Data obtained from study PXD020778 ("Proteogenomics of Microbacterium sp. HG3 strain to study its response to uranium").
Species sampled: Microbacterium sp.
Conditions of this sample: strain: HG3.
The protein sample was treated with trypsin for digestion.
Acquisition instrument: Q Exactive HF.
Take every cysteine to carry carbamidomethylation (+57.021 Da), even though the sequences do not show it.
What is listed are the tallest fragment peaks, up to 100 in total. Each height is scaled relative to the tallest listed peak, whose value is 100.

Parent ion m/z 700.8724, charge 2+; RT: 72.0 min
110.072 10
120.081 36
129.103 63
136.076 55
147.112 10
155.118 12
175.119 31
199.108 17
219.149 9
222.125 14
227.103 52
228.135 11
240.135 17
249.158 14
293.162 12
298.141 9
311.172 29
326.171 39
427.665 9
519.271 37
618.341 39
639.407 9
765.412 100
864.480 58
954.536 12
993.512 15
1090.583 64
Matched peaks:
mz,ion
765.41,y7
1090.58,y10
864.48,y8
227.10,int PE
326.17,int PEV
618.34,y6
519.27,y5
120.08,imm. F
175.12,y1
311.17,b3
199.11,int PE-CO
240.14,b2
993.51,y9
222.13,b2-H2O
293.16,b3-H2O
298.14,int APE
Leading candidate: [-17.0265]-QKAPEVFVAMAAR
Assignment confidence: 99%
Mods: cyclisation to pyroglutamate on the N-terminus; Molecular formula: C63H101N17O17S; Calculated mass: 1399.7282 Da; Share of listed intensity explained: 73%